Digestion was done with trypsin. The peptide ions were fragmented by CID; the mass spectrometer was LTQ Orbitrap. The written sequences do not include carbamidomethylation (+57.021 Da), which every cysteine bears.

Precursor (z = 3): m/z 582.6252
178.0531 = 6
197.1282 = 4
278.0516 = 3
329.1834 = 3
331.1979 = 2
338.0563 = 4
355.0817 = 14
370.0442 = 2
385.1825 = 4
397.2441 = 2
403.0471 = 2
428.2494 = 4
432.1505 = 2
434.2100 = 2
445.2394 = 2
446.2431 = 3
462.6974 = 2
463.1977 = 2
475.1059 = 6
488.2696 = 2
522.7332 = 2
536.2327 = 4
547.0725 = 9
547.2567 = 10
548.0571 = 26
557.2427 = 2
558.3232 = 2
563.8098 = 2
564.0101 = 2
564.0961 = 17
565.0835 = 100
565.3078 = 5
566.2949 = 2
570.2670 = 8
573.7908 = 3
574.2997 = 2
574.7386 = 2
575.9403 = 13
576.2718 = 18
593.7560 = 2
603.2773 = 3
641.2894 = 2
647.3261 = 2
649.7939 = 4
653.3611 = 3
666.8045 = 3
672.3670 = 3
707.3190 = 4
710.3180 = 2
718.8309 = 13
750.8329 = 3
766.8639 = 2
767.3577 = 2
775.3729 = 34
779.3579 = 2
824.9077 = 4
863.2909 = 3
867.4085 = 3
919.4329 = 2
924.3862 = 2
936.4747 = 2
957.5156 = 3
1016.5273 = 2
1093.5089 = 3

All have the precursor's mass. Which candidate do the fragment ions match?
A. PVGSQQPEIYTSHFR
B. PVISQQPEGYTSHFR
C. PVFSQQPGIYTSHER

Answer: B (PVISQQPEGYTSHFR). A count of matched b and y ions gives 5 for A, 12 for B and 3 for C.

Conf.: 0.99
Peak assignments: 647.3261 (y5); 867.4085 (y7); 434.2100 (y7++); 1093.5089 (y9); 547.2567 (y9++); 718.8309 (y12++); 775.3729 (y13++); 824.9077 (y14++); 197.1282 (b2); 397.2441 (b4); 653.3611 (b6); 936.4747 (b9); 666.8045 (y11-NH3++); 710.3180 (y12-NH3++); 766.8639 (y13-NH3++); 329.1834 (internal ISQ); 428.2494 (internal VISQ)